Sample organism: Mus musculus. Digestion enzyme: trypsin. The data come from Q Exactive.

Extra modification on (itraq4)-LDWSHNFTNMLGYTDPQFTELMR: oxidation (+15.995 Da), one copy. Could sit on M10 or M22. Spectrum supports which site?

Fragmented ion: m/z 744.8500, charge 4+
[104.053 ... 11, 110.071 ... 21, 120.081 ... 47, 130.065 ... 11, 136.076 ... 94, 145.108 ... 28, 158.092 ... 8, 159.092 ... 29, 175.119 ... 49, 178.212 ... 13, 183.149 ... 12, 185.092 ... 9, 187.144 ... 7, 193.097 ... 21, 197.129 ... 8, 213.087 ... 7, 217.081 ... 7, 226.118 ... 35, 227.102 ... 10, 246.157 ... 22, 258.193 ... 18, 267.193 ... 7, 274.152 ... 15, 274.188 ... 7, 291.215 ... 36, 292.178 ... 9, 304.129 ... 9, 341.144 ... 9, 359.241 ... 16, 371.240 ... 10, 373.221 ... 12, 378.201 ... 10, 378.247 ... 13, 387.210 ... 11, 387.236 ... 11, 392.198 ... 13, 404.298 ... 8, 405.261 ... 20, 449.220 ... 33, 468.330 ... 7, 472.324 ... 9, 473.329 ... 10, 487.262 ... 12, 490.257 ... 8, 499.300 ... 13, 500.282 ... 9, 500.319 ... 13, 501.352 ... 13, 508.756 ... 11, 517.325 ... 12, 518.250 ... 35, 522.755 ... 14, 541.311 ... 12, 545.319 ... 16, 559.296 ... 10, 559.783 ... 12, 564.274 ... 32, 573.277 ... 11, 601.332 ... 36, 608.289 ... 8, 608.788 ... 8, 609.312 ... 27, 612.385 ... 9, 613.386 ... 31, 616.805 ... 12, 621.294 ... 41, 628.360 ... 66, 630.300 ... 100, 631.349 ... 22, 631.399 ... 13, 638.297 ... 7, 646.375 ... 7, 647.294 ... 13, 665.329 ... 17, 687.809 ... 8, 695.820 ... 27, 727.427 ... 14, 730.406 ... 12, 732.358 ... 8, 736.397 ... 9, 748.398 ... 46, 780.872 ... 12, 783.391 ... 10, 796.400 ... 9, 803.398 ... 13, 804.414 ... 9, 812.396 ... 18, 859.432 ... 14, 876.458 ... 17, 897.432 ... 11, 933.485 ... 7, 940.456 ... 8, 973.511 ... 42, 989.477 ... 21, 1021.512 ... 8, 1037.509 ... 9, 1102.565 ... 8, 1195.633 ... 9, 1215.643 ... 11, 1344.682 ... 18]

y5 at 665.329, b10^2 at 695.820 and y6 at 812.396: consistent with M22, not with M10. The site is M22, and the peptide is written (itraq4)-LDWSHNFTNMLGYTDPQFTELM(ox)R.

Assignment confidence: 99%
Peaks accounted for: b9^2 at 630.300 | Imm-Y at 136.076 | y1 at 175.119 | Imm-F at 120.081 | y6-CH4SO at 748.398 | y8-CH4SO at 973.511 | b9-H2O^2 at 621.294 | y5-CH4SO at 601.332 | b6^2 at 449.220 | Imm-W at 159.092 | whole tag at 145.108 | b10^2 at 695.820 | Imm-H at 110.071 | b1 at 258.193 | y6 at 812.396 | y5 at 665.329 | y7-CH4SO at 876.458 | b7^2 at 522.755 | b5^2 at 392.198 | b12^2 at 780.872 | b2 at 373.221 | Imm-M at 104.053 | b6 at 897.432 | b8^2 at 573.277 | b3 at 559.296 | y3-CH4SO at 371.240 | b5 at 783.391 | internal-DPQ at 341.144 | y8 at 1037.509 | y4-CH4SO at 500.282 | y1-NH3 at 158.092 | y7 at 940.456